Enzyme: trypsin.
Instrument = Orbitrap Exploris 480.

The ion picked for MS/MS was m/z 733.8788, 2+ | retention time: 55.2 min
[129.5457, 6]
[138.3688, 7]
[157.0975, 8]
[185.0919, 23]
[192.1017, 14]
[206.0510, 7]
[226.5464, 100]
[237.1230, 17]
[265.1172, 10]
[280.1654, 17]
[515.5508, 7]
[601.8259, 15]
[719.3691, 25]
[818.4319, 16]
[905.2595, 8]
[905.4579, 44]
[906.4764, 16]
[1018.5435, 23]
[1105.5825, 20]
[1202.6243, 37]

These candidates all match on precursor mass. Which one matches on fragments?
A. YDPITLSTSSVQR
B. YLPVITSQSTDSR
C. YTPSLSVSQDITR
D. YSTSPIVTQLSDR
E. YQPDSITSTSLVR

C; YTPSLSVSQDITR. Matched fragment ions of the b and y series: 0 for A, 0 for B, 8 for C, 2 for D and 0 for E.

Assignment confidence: 0.99
Fragment assignments:
ion	m/z
y8	905.4579
y11	1202.6243
y6	719.3691
y9	1018.5435
PS internal	185.0919
y10	1105.5825
a2	237.1230
y7	818.4319
y11++	601.8259
b2	265.1172
PS-CO internal	157.0975